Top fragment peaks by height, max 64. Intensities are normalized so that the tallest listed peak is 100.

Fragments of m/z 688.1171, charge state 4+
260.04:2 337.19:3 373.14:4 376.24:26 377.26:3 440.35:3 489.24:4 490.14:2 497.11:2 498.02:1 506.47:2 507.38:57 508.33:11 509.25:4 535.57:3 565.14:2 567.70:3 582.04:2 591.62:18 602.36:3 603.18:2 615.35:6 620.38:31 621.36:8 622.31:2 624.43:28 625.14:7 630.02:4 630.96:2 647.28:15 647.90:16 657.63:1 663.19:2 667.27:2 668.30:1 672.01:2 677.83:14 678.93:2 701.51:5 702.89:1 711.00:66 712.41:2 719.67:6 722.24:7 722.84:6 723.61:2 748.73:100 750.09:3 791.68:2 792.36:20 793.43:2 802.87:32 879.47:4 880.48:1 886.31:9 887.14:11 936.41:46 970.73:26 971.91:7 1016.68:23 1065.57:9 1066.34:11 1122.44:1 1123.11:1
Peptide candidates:
#1 [TMT6plex]-NPMPAPVEHQIC[Carbamidomethyl]PAVC[Carbamidomethyl]VLMK[TMT6plex]: very high
Modified residues: a TMT 6/10/11-plex tag on the N-terminus, carbamidomethylation on C12, carbamidomethylation on C16 and a TMT 6/10/11-plex tag on K20
Chemical formula: C115[13C]8H203N29[15N]2O31S4
Calculated monoisotopic mass: 2748.4353 Da
Cleavages seen: 6 of 19
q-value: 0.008
Taxon: Homo sapiens
Neutral mass: 2748.439 Da
Assigned peaks:
376.24,y1
507.38,y2
620.38,y3
879.47,y5
440.35,y5²⁺
1065.57,b8
886.31,b14²⁺
802.87,b12²⁺ or y19³⁺
936.41,b7 or b15²⁺
377.26,y1 M+1
508.33,y2 M+1
621.36,y3 M+1
880.48,y5 M+1

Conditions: The analysed material came from Homo sapiens. The sample: material: cells (streptavidin-enriched proximity-labeled proteins); genotype: doxycycline-inducible AT1R-APEX overexpression; extract: biotin-streptavidin enrichment; method: TMT multiplexed labeling, Orbitrap. The digesting enzyme was trypsin. Fragmentation was carried out by CID. Low-resolution MS/MS; allow 0.5 m/z on fragment masses.